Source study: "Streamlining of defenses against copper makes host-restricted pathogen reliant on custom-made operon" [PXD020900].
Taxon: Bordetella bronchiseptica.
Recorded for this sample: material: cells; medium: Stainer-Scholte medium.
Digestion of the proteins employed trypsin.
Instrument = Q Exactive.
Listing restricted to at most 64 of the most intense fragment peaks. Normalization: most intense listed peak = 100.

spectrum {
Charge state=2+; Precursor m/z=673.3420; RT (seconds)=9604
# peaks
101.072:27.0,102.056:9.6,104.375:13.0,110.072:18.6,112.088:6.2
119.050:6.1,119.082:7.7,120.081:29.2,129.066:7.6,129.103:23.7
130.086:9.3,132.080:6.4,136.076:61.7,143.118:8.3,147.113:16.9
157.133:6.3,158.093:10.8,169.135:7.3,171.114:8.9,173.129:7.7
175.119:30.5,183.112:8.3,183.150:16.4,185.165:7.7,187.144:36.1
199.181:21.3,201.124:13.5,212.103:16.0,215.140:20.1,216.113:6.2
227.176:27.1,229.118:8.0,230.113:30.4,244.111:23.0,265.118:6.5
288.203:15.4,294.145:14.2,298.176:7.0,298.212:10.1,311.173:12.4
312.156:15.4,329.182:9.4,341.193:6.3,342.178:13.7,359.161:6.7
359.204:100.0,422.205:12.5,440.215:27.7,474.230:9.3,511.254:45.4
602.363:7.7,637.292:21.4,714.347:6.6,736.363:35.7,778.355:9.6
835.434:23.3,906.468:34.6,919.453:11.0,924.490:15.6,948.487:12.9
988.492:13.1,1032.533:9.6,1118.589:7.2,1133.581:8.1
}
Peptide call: [Gln->pyro-Glu]-QVTQAVVYDPSR, 0.99
PTMs: cyclisation to pyroglutamate on the N-terminus
Chemical formula: C59H92N16O20
Matched intensity: 56%
Bonds covered: 8 of 11
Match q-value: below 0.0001
Protein match: Inositol-1-monophosphatase (L490_1502, A0ABR4R913)
Residues: 110-121
Protein's organism: Bordetella bronchiseptica
Measured neutral mass: 1344.669 Da
Order not fixed by the main ion series: Q1-T3, P10-S11
Assigned peaks:
101.072	Q immonium
112.088	R-NH3 immonium
136.076	Y immonium
143.118	internal AV-CO
158.093	y1-NH3
171.114	internal AV
173.129	internal VT-CO
175.119	y1
183.112	a2
201.124	internal VT
212.103	internal TQ-H2O
230.113	internal TQ
294.145	b3-H2O
311.173	internal VTQ-H2O
312.156	b3
329.182	internal VTQ
341.193	y3-H2O
342.178	y3-NH3
359.204	y3
422.205	b4-H2O
440.215	b4
474.230	y4
511.254	b5
637.292	y5
736.363	y6
835.434	y7
906.468	y8